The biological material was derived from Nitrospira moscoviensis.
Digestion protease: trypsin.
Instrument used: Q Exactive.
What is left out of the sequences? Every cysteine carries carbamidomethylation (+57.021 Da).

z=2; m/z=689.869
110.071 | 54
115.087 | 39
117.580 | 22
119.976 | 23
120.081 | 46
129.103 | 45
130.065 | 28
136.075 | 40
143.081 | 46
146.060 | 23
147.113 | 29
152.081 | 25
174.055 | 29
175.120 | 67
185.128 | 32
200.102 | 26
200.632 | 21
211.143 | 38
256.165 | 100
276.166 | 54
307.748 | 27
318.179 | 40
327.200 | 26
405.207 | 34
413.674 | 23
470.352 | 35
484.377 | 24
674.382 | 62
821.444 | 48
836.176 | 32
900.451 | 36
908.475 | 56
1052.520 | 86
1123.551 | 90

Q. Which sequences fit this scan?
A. AALAGSSFGLVETR (almost certain, 99%)

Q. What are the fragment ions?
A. a2 at 115.09; Imm-F at 120.08; b2 at 143.08; y1 at 175.12; internal AL at 185.13; b3 at 256.17; y2 at 276.17; internal FGL at 318.18; b4 at 327.20; y3 at 405.21; y6 at 674.38; y7 at 821.44; y8 at 908.48; y10 at 1052.52

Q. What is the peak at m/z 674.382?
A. The m/z 674.382 peak is y6, meaning the last 6 residues (GLVETR), charge 1+.

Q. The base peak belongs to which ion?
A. The identity of the m/z 256.165 peak is b3: the first 3 residues (AAL), charge 1+.

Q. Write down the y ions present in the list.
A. y1, y2, y3, y6, y7, y8 and y10.

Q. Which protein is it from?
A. Putative Heavy metal efflux system, outer membrane lipoprotein (NITMOv2_2614, A0A0K2GEK0), residues 126 to 139.